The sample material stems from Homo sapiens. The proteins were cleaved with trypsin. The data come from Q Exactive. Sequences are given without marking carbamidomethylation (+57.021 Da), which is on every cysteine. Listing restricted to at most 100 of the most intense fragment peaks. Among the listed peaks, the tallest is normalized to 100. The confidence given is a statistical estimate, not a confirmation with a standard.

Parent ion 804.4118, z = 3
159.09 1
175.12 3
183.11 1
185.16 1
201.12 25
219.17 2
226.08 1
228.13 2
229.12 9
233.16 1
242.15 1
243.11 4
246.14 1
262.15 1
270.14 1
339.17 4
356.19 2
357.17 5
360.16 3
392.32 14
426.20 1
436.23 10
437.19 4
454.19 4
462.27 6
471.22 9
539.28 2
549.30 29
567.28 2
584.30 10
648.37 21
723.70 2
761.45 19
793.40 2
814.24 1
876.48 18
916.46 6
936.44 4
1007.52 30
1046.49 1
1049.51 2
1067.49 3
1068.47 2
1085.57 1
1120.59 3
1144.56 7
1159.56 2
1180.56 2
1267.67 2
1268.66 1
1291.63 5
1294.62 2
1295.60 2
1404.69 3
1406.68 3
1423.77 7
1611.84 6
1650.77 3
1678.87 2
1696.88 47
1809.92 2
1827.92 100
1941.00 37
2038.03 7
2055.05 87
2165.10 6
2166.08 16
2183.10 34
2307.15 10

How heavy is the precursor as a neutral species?
The m/z less the proton mass (1.00728), all multiplied by 3, is 2410.214 Da.

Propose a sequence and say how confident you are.
DLQNLMSWRFIMDLVSSLSR
Match confidence: near certain, 99%

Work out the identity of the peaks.
W immonium at 159.09, y_1 at 175.12, a_2 at 201.12, int. NL at 228.13, b_2 at 229.12, int. LQ at 242.15, int. QN at 243.11, y_2 at 262.15, b_3-H2O at 339.17, int. LQN at 356.19, b_3 at 357.17, int. IMD at 360.16, b_4-NH3 at 454.19, y_4 at 462.27, b_4 at 471.22, y_5 at 549.30, b_5-NH3 at 567.28, b_5 at 584.30, y_6 at 648.37, y_7 at 761.45, y_8 at 876.48, y_9 at 1007.52, y_10 at 1120.59, b_9 at 1144.56, y_11 at 1267.67, b_10 at 1291.63, b_11 at 1404.69, y_12 at 1423.77, b_13 at 1650.77, y_14-H2O at 1678.87, y_14 at 1696.88, y_15-H2O at 1809.92, y_15 at 1827.92, y_16 at 1941.00, y_17-NH3 at 2038.03, y_17 at 2055.05, y_18-H2O at 2165.10, y_18-NH3 at 2166.08, y_18 at 2183.10